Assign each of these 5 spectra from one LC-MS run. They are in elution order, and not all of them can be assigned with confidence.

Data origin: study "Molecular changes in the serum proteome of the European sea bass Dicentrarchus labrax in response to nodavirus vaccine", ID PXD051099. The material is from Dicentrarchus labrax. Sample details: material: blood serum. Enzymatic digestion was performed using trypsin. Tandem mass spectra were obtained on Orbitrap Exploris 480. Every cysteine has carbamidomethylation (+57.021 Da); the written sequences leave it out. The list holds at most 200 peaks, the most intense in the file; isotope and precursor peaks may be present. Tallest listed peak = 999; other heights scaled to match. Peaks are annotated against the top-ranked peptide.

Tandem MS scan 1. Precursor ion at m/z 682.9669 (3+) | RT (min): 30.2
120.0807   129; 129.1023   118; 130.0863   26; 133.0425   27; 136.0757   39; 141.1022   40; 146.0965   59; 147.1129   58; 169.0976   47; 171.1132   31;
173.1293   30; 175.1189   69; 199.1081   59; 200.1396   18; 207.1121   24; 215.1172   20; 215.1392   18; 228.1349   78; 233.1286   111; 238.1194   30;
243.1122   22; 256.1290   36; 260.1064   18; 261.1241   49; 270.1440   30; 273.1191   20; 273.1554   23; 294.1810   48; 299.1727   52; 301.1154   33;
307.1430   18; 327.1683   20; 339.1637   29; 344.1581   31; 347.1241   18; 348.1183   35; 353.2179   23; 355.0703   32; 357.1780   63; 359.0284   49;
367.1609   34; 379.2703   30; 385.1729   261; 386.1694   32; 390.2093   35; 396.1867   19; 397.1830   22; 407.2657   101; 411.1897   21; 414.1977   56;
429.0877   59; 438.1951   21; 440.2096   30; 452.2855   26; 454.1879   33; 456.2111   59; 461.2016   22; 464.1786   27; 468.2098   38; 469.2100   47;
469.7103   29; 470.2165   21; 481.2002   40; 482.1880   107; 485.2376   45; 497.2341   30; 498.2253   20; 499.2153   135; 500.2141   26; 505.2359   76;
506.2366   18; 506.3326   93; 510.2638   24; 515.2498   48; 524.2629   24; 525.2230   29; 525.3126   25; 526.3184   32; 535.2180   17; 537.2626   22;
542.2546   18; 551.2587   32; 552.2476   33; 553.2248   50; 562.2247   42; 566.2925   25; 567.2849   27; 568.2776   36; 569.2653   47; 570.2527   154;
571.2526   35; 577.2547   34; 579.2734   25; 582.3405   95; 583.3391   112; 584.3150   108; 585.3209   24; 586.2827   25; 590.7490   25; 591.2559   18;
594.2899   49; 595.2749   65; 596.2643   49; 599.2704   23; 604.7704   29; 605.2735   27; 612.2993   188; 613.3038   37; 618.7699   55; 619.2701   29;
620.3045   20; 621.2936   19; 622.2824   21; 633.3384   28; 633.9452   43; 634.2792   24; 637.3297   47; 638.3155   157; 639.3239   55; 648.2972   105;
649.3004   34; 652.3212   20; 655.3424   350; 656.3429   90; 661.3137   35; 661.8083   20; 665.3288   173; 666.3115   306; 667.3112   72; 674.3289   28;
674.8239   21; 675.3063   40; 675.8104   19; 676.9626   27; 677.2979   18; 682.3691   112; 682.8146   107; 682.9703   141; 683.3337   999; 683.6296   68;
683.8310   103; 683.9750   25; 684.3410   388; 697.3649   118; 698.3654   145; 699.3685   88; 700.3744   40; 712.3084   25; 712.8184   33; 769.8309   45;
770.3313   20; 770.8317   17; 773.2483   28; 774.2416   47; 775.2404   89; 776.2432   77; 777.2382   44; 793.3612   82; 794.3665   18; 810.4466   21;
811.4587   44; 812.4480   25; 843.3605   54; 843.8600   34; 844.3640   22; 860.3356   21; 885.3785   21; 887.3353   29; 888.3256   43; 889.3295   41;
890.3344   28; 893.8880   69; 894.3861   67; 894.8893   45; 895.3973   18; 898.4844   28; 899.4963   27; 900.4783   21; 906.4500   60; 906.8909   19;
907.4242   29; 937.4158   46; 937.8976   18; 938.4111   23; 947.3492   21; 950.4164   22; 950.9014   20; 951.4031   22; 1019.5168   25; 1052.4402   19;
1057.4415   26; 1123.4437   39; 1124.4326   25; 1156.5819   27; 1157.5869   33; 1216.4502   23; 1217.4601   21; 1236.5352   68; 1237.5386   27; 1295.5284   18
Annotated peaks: 147.1129 y1 +K, 937.4158 y8, 469.2100 y8(2+), 1052.4402 y9 +D, 590.7490 y10(2+) +Q, 1295.5284 y11 +D, 712.3084 y12(2+) +K, 769.8309 y13(2+) +D, 843.3605 y14(2+) +F, 893.8880 y15(2+) +T, 596.2643 y15(3+), 261.1241 b2 +[Delta:H(2)C(2)]-FS, 498.2253 b8(2+), 950.9014 b16(2+), 129.1023 y1-18, 130.0863 y1-17, 200.1396 y2-18, 885.3785 y15-17(2+), 243.1122 b2-18, 344.1581 b3-18, 146.0965 a1, 233.1286 a2, 676.9626 precursor-18(3+), 682.9703 precursor(3+), 120.0807 Imm-F, 133.0425 Imm-C(cam), 469.7103 y8(2+) 13C, 470.2165 y8(2+) 13C2, 591.2559 y10(2+) 13C, 677.2979 precursor-18(3+) 13C, 770.3313 y13(2+) 13C, 770.8317 y13(2+) 13C2, 843.8600 y14(2+) 13C, 844.3640 y14(2+) 13C2, 894.3861 y15(2+) 13C, 894.8893 y15(2+) 13C2, 895.3973 y15(2+) 13C3, 938.4111 y8 13C, 951.4031 b16(2+) 13C
First choice: [Delta:H(2)C(2)]-FSTFDKDQDSSDRNCAK (35%)

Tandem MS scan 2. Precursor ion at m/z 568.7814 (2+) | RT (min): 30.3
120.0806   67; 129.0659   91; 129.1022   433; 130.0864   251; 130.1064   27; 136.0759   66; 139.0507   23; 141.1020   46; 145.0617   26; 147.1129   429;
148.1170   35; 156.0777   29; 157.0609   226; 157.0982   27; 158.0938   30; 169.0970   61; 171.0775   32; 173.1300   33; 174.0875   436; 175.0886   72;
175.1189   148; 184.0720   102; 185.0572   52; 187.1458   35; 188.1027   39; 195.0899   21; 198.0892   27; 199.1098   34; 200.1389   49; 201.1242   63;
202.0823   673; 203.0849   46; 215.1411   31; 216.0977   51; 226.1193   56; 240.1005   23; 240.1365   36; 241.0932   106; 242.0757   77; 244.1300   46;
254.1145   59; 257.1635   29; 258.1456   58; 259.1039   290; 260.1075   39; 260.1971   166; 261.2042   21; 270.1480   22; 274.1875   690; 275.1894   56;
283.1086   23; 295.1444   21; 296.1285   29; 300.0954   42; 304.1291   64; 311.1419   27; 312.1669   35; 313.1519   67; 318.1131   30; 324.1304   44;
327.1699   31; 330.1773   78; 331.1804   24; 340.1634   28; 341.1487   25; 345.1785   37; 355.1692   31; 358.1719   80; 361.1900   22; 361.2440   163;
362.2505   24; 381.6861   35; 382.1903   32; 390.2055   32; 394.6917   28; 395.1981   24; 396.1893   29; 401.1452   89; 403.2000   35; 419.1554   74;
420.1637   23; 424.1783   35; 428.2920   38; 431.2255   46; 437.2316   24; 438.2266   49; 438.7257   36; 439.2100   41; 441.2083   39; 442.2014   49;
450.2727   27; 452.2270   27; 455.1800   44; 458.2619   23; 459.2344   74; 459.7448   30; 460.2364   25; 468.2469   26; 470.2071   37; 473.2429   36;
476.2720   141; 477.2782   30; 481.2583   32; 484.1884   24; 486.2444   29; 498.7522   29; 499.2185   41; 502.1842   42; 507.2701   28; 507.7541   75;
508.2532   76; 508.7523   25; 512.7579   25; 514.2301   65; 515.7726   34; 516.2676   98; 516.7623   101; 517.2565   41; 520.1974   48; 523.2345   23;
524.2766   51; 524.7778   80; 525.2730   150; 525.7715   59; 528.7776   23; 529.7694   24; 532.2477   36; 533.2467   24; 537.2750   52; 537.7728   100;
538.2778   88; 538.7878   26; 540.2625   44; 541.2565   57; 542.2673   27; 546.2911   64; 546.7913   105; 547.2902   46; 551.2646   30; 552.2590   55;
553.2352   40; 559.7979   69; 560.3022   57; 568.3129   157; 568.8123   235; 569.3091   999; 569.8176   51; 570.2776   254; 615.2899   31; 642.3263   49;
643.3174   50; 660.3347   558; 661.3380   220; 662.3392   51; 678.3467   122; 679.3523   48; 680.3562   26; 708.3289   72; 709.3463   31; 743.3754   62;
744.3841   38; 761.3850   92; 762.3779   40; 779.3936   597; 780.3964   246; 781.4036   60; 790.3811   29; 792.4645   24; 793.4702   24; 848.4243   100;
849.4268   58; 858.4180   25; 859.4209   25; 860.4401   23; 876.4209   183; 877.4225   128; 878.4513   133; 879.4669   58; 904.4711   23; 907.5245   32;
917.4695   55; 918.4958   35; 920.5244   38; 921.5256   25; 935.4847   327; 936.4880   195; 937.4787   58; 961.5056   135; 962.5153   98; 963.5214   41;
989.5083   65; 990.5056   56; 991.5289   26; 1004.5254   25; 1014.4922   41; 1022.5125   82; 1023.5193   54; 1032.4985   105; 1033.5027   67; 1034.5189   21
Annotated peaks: 147.1129 y1 +K, 260.1971 y2 +L, 361.2440 y3 +T, 476.2720 y4 +D, 678.3467 y5 +W[Oxidation], 779.3936 y6 +T, 935.4847 y8 +GV, 468.2469 y8(2+), 1022.5125 y9 +S, 202.0823 b2 +NS, 259.1039 b3 +G, 358.1719 b4 +V, 129.1022 y1-18, 130.0864 y1-17, 458.2619 y4-18, 660.3347 y5-18, 761.3850 y6-18, 381.6861 y6-17(2+), 431.2255 y7-17(2+), 917.4695 y8-18, 184.0720 b2-18, 185.0572 b2-17, 241.0932 b3-18, 242.0757 b3-17, 340.1634 b4-18, 341.1487 b4-17, 441.2083 b5-18, 174.0875 a2, 330.1773 a4, 145.0617 internal SG, 157.0982 internal GV, 173.1300 internal VT-28, 187.1458 internal TL-28, 201.1242 internal VT, 215.1411 internal TL, 226.1193 internal SGV-18, 240.1365 internal GVT-18, 244.1300 internal SGV, 258.1456 internal GVT, 304.1291 internal TW[Oxidation], 345.1785 internal SGVT, 401.1452 internal TW[Oxidation]D-18, 403.2000 internal VTW[Oxidation], 419.1554 internal TW[Oxidation]D, 130.1064 y1-18 13C, 148.1170 y1 13C, 175.0886 a2 13C, 203.0849 b2 13C, 260.1075 b3 13C, 331.1804 a4 13C, 362.2505 y3 13C, 382.1903 y6-17(2+) 13C, 477.2782 y4 13C, 661.3380 y5-18 13C, 662.3392 y5-18 13C2, 679.3523 y5 13C, 680.3562 y5 13C2, 780.3964 y6 13C, 781.4036 y6 13C2, 936.4880 y8 13C, 1023.5193 y9 13C
First choice: NSGVTW[Oxidation]DTLK (90%)
Modified residues: oxidation on W6

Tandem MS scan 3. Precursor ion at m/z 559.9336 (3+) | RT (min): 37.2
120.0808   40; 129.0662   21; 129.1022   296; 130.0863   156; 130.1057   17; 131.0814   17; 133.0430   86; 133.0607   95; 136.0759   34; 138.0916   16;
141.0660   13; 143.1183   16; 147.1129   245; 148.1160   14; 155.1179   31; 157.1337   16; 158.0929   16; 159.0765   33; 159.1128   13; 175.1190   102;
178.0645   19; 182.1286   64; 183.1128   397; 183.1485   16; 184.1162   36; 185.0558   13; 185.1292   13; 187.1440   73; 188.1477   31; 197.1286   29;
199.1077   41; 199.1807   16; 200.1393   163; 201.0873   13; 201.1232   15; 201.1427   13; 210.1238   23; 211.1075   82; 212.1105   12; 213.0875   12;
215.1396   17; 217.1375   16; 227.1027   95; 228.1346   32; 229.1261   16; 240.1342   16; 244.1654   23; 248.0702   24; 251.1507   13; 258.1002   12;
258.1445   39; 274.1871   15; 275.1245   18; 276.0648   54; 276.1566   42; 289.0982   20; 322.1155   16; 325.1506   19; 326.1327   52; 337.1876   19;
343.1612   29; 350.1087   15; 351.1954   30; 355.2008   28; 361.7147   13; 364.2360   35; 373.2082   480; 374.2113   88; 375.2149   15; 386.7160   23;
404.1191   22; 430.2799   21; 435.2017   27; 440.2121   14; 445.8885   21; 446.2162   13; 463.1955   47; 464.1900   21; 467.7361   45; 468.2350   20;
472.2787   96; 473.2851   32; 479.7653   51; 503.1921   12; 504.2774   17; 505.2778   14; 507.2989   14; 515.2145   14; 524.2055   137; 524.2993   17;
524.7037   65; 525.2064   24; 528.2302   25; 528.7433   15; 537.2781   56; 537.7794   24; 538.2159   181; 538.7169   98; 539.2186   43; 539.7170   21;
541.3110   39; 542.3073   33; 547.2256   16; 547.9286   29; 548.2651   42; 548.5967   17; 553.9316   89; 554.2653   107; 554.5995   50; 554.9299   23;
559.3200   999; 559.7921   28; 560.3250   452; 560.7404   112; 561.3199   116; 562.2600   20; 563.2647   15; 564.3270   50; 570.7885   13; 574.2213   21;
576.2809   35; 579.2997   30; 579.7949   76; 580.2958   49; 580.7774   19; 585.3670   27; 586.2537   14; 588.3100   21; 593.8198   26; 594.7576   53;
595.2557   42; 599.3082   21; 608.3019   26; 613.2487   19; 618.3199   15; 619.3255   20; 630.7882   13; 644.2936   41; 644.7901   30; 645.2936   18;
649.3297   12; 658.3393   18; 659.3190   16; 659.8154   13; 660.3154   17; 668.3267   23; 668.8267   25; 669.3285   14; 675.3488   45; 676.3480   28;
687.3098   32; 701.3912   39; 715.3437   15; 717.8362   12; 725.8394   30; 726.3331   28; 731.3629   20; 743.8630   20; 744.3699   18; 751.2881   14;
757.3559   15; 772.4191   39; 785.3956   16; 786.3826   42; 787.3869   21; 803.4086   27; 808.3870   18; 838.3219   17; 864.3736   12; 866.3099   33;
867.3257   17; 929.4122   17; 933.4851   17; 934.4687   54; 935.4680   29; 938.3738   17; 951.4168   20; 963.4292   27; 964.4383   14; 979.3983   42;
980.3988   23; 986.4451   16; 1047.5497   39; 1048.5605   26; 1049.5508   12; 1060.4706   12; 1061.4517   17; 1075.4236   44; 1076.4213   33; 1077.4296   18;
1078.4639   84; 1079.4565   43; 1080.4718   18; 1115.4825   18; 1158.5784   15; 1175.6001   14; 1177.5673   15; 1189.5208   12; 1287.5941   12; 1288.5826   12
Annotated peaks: 147.1129 y1 +K, 276.1566 y2 +E, 373.2082 y3 +P, 472.2787 y4 +V, 585.3670 y5 +I, 361.7147 y6(2+) +H, 934.4687 y8 +N[Ammonia-loss]D, 467.7361 y8(2+), 1047.5497 y9 +L, 1175.6001 y10 +Q, 588.3100 y10(2+), 668.3267 y11(2+) +C, 445.8885 y11(3+), 725.8394 y12(2+) +D, 228.1346 b2 +QV, 343.1612 b3 +D, 503.1921 b4 +C, 547.2256 b9(2+), 129.1022 y1-18, 130.0863 y1-17, 258.1445 y2-18, 355.2008 y3-18, 1158.5784 y10-17, 579.2997 y10-18(2+), 579.7949 y10-17(2+), 659.3190 y11-18(2+), 210.1238 b2-18, 211.1075 b2-17, 325.1506 b3-18, 326.1327 b3-17, 613.2487 b5-18, 938.3738 b8-18, 1075.4236 b9-18, 538.2159 b9-18(2+), 594.7576 b10-18(2+), 1287.5941 b11-18, 644.2936 b11-18(2+), 200.1393 a2, 553.9316 precursor-18(3+), 554.2653 precursor-17(3+), 197.1286 internal VP, 199.1077 internal PE-28, 227.1027 internal PE, 248.0702 internal DC-28, 251.1507 internal HI, 276.0648 internal DC, 289.0982 internal CQ, 350.1087 internal N[Ammonia-loss]DH, 463.1955 internal LN[Ammonia-loss]DH, 133.0430 Imm-C(cam), 130.1057 y1-18 13C, 148.1160 y1 13C, 201.1427 a2 13C, 212.1105 b2-17 13C, 374.2113 y3 13C, 375.2149 y3 13C2, 468.2350 y8(2+) 13C, 473.2851 y4 13C, 538.7169 b9-18(2+) 13C, 539.2186 b9-18(2+) 13C2, 539.7170 b9-18(2+) 13C3, 554.5995 precursor-17(3+) 13C, 554.9299 precursor-17(3+) 13C2, 580.2958 y10-17(2+) 13C, 595.2557 b10-18(2+) 13C, 644.7901 b11-18(2+) 13C, 645.2936 b11-18(2+) 13C2, 659.8154 y11-18(2+) 13C, 660.3154 y11-18(2+) 13C2, 668.8267 y11(2+) 13C, 669.3285 y11(2+) 13C2, 935.4680 y8 13C, 1048.5605 y9 13C, 1076.4213 b9-18 13C, 1077.4296 b9-18 13C2
First choice: QVDCQLN[Ammonia-loss]DHIVPEK (70%)

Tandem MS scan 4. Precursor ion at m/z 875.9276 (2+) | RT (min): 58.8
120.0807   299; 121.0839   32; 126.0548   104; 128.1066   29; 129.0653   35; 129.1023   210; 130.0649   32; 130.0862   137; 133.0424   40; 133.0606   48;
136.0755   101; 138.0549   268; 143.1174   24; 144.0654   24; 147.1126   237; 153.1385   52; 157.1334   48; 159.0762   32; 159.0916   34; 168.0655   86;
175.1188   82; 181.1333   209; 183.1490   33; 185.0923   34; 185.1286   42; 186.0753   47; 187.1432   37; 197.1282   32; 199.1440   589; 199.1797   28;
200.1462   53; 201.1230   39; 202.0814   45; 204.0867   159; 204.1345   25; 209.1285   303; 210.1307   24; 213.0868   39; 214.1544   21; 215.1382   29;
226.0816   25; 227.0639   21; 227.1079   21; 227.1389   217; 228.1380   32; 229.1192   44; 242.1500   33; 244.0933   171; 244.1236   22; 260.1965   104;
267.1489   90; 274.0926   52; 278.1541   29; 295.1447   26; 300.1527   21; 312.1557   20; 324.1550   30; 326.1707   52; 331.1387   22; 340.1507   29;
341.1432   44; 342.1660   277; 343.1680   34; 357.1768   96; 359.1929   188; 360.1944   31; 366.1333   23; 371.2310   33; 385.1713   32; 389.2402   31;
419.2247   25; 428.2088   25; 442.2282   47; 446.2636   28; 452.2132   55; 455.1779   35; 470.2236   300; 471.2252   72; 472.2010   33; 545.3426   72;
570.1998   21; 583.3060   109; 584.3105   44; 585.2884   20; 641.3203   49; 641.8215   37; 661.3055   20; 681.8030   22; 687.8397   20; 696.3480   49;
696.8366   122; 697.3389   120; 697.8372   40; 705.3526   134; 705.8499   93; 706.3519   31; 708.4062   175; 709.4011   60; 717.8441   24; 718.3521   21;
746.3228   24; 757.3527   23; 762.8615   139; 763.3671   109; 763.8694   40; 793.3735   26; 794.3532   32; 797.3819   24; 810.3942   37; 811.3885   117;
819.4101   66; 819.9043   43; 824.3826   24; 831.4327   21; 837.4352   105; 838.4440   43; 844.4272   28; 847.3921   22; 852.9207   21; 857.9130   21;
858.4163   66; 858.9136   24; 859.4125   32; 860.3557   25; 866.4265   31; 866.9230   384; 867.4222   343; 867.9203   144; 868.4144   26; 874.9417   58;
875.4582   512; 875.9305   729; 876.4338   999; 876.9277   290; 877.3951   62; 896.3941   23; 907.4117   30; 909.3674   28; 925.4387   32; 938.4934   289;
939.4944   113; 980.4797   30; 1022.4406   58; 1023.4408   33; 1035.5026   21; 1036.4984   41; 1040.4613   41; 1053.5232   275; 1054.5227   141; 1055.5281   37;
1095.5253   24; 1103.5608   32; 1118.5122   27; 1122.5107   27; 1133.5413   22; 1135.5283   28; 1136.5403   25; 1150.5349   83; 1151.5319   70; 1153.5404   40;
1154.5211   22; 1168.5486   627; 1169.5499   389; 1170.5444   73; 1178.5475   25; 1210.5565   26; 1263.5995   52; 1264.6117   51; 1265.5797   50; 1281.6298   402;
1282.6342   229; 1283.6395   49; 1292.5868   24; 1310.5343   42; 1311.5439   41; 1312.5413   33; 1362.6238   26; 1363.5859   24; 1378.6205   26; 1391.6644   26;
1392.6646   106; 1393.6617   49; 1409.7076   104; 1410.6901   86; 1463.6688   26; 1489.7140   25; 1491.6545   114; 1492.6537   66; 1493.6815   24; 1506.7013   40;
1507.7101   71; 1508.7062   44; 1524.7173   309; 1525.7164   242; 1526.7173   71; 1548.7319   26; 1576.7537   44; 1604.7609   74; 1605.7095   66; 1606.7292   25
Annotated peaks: 147.1126 y1 +K, 260.1965 y2 +L, 389.2402 y3 +E, 545.3426 y4 +R, 708.4062 y5 +Y, 938.4934 y7 +TE, 1053.5232 y8 +D, 1168.5486 y9 +D, 1281.6298 y10 +L, 641.3203 y10(2+), 1409.7076 y11 +Q, 705.3526 y11(2+), 1524.7173 y12 +D, 762.8615 y12(2+), 819.4101 y13(2+) +L, 227.1389 b2 +[Acetyl]-AL, 342.1660 b3 +D, 470.2236 b4 +Q, 583.3060 b5 +L, 1362.6238 b11, 1491.6545 b12 +E, 1604.7609 b13 +L, 129.1023 y1-18, 130.0862 y1-17, 371.2310 y3-18, 1035.5026 y8-18, 1036.4984 y8-17, 1150.5349 y9-18, 1391.6644 y11-18, 1392.6646 y11-17, 696.3480 y11-18(2+), 696.8366 y11-17(2+), 1506.7013 y12-18, 810.3942 y13-18(2+), 209.1285 b2-18, 324.1550 b3-18, 452.2132 b4-18, 896.3941 b8-18, 794.3532 b13-17(2+), 199.1440 a2, 442.2282 a4, 1463.6688 a12, 1576.7537 a13, 866.9230 precursor-18(2+), 875.9305 precursor(2+), 201.1230 internal LD-28, 214.1544 internal QL-28, 229.1192 internal LD, 242.1500 internal QL, 244.0933 internal DQ, 357.1768 internal LDQ, 472.2010 internal DQLD, 136.0755 Imm-Y, 200.1462 a2 13C, 210.1307 b2-18 13C, 343.1680 b3 13C, 471.2252 b4 13C, 584.3105 b5 13C, 641.8215 y10(2+) 13C, 697.3389 y11-17(2+) 13C, 697.8372 y11-17(2+) 13C2, 705.8499 y11(2+) 13C, 706.3519 y11(2+) 13C2, 763.3671 y12(2+) 13C, 763.8694 y12(2+) 13C2, 819.9043 y13(2+) 13C, 867.4222 precursor-18(2+) 13C, 867.9203 precursor-18(2+) 13C2, 868.4144 precursor-18(2+) 13C3, 876.4338 precursor(2+) 13C, 876.9277 precursor(2+) 13C2, 939.4944 y7 13C, 1054.5227 y8 13C, 1055.5281 y8 13C2, 1151.5319 y9-18 13C, 1169.5499 y9 13C, 1170.5444 y9 13C2, 1282.6342 y10 13C, 1283.6395 y10 13C2, 1393.6617 y11-17 13C, 1492.6537 b12 13C, 1507.7101 y12-18 13C, 1508.7062 y12-18 13C2, 1525.7164 y12 13C, 1526.7173 y12 13C2
First choice: [Acetyl]-ALDQLDDTEYRELK (85%)
Modified residues: acetylation on the N-terminus

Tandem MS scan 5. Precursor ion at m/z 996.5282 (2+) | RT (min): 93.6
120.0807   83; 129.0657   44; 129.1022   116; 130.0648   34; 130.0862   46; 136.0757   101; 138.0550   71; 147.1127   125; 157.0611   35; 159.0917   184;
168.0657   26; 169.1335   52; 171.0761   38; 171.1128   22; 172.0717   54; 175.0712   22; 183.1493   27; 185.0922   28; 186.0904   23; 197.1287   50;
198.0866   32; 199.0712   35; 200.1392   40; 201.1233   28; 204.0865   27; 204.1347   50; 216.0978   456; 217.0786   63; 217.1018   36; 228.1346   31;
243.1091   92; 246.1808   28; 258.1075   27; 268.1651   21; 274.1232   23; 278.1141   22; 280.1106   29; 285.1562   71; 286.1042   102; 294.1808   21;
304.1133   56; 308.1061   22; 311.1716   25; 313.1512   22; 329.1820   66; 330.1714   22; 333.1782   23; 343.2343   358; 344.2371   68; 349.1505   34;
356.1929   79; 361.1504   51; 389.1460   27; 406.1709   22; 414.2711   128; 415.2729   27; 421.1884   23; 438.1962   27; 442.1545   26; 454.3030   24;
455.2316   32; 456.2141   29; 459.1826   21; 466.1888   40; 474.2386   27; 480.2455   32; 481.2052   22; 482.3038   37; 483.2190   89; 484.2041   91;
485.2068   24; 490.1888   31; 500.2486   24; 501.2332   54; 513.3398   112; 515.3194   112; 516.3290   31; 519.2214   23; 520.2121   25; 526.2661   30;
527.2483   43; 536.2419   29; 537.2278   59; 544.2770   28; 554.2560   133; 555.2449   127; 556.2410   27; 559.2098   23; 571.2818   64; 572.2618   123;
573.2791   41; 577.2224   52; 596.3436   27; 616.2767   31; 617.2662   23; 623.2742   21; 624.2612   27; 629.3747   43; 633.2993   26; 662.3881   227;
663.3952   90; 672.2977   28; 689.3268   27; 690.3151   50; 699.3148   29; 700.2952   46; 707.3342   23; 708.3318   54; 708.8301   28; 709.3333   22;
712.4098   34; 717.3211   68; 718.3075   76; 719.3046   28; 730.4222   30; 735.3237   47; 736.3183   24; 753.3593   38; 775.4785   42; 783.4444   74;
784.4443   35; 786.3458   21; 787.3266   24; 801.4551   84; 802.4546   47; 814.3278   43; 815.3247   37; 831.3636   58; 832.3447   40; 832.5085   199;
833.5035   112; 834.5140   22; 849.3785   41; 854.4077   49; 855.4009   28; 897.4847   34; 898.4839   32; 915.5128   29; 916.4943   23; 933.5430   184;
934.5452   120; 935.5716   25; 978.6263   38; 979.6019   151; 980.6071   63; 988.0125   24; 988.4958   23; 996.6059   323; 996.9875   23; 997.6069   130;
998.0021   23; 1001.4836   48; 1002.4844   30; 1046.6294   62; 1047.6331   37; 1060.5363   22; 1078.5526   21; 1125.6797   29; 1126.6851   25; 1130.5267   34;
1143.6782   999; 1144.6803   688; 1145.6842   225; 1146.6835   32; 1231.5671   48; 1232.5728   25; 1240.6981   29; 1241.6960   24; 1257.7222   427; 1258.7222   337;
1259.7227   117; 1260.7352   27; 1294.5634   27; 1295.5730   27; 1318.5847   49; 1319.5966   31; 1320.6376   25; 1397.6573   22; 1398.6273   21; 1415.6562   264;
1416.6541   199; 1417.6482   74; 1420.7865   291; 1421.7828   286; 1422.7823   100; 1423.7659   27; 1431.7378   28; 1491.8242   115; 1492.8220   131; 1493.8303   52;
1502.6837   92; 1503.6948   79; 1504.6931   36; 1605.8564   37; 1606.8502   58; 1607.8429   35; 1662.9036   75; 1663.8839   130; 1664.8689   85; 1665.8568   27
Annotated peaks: 147.1127 y1 +K, 246.1808 y2 +V, 343.2343 y3 +P, 414.2711 y4 +A, 515.3194 y5 +T, 662.3881 y6 +F, 775.4785 y7 +I, 933.5430 y9 +TG, 1046.6294 y10 +L, 1143.6782 y11 +P, 1257.7222 y12 +N, 1420.7865 y13 +Y, 1491.8242 y14 +A, 1606.8502 y15 +N[Deamidated], 1663.8839 y16 +G, 216.0978 b2 +TN, 329.1820 b3 +I, 501.2332 b5 +GN[Deamidated], 572.2618 b6 +A, 735.3237 b7 +Y, 849.3785 b8 +N, 129.1022 y1-18, 130.0862 y1-17, 1125.6797 y11-18, 1240.6981 y12-17, 198.0866 b2-18, 199.0712 b2-17, 311.1716 b3-18, 483.2190 b5-18, 484.2041 b5-17, 554.2560 b6-18, 555.2449 b6-17, 717.3211 b7-18, 718.3075 b7-17, 831.3636 b8-18, 832.3447 b8-17, 544.2770 a6, 707.3342 a7, 988.0125 precursor-17(2+), 169.1335 internal PV-28, 171.1128 internal IG, 197.1287 internal PV, 200.1392 internal NI-28, 228.1346 internal NI, 268.1651 internal APV, 278.1141 internal YN, 285.1562 internal NIG, 349.1505 internal AYN, 120.0807 Imm-F, 136.0757 Imm-Y, 217.1018 b2 13C, 344.2371 y3 13C, 415.2729 y4 13C, 485.2068 b5-17 13C, 663.3952 y6 13C, 719.3046 b7-17 13C, 934.5452 y9 13C, 1047.6331 y10 13C, 1126.6851 y11-18 13C, 1144.6803 y11 13C, 1145.6842 y11 13C2, 1146.6835 y11 13C3, 1241.6960 y12-17 13C, 1258.7222 y12 13C, 1259.7227 y12 13C2, 1260.7352 y12 13C3, 1421.7828 y13 13C, 1422.7823 y13 13C2, 1492.8220 y14 13C, 1493.8303 y14 13C2, 1607.8429 y15 13C
First choice: TNIGN[Deamidated]AYNPLTGIFTAPVK (95%)
Modified residues: deamidation on N5